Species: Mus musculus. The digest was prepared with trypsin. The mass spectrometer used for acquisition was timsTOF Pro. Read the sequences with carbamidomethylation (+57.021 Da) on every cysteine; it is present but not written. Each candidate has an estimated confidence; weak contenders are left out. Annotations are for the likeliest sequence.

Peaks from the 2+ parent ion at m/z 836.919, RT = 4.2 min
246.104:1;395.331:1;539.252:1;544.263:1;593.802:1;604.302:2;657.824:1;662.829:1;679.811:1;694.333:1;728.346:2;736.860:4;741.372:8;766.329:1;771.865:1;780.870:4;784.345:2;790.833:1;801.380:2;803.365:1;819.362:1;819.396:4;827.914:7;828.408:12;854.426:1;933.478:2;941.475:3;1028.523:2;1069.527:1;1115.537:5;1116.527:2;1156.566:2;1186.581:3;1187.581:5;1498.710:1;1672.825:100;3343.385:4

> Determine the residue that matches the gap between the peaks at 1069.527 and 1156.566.
Spacing 87.039 -> serine (S), residue mass 87.032.

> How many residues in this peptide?
A total of 16 residues.

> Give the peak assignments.
- 604.302: y5
- 741.372: y6
- 941.475: y8
- 1028.523: y9
- 1115.537: y10
- 1186.581: y11
- 593.802: y11(2+)
- 657.824: y12(2+)
- 736.860: y14(2+)
- 819.396: b9
- 1069.527: b11
- 1156.566: b12
- 1498.710: b15
- 728.346: y14-NH3(2+)
- 771.865: y15-NH3(2+)
- 801.380: b9-H2O
- 827.914: precursor-H2O(2+)
- 828.408: precursor-NH3(2+)
- 1672.825: precursor

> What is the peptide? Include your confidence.
- LSSAQASSSIHSNVER, confident, 99%

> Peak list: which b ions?
b9, b11, b12 and b15.